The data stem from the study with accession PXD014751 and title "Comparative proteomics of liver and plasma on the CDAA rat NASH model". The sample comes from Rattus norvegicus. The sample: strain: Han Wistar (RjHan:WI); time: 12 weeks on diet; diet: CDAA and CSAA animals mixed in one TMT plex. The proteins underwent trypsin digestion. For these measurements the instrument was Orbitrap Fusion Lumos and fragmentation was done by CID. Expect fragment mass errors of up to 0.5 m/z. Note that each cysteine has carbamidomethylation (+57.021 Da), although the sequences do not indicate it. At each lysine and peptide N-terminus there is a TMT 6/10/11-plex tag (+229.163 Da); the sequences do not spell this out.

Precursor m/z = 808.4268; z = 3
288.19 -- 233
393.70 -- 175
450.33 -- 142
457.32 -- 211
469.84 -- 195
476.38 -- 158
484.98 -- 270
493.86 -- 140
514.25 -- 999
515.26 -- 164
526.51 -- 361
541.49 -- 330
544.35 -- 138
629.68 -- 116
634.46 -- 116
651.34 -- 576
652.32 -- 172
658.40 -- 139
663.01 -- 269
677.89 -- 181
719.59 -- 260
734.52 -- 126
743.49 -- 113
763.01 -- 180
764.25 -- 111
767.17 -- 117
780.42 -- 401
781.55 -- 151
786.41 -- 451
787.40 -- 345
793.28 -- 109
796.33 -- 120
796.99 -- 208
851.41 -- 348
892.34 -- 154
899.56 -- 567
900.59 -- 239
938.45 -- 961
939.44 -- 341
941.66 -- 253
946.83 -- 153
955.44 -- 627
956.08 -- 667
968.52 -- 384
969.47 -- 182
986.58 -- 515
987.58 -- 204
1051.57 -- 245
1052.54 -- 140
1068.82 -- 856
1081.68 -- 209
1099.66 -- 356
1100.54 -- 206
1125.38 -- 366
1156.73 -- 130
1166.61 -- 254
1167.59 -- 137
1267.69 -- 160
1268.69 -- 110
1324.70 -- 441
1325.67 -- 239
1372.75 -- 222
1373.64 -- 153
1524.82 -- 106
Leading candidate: NISNQLSIGTDISAEHPELR 0.99
Modifications: only the fixed ones | Chemical formula: C100[13C]4H172N29[15N]O36 | Calculated monoisotopic mass: 2422.2655 Da | Bond coverage: 17 of 19 | Neutral mass: 2422.259 Da | Residues the ladder does not order: N1-I2, P17-E18
Matched peaks: 288.19: y2 +LR | 514.25: y4 +PE | 651.34: y5 +H | 780.42: y6 +E | 851.41: y7 +A | 938.45: y8 +S | 469.84: y8++ | 1051.57: y9 +I | 526.51: y9++ | 1166.61: y10 +D | 1267.69: y11 +T | 634.46: y11++ | 1324.70: y12 +G | 663.01: y12++ | 719.59: y13++ +I | 1524.82: y14 +S | 763.01: y14++ | 457.32: b2 +NI | 544.35: b3 +S | 658.40: b4 +N | 786.41: b5 +Q | 899.56: b6 +L | 986.58: b7 +S | 1099.66: b8 +I | 1156.73: b9 +G | 629.68: b10++ +T | 1372.75: b11 +D | 743.49: b12++ +I | 955.44: b16++ | 1068.82: b18++ +PE | 1125.38: b19++ +L | 968.52: b7-H2O | 1081.68: b8-H2O | 677.89: b11-H2O++ | 734.52: b12-H2O++ | 515.26: y4 iso1 | 652.32: y5 iso1 | 781.55: y6 iso1 | 900.59: b6 iso1 | 939.44: y8 iso1 | 969.47: b7-H2O iso1 | 987.58: b7 iso1 | 1052.54: y9 iso1 | 1100.54: b8 iso1 | 1167.59: y10 iso1 | 1268.69: y11 iso1 | 1325.67: y12 iso1 | 1373.64: b11 iso1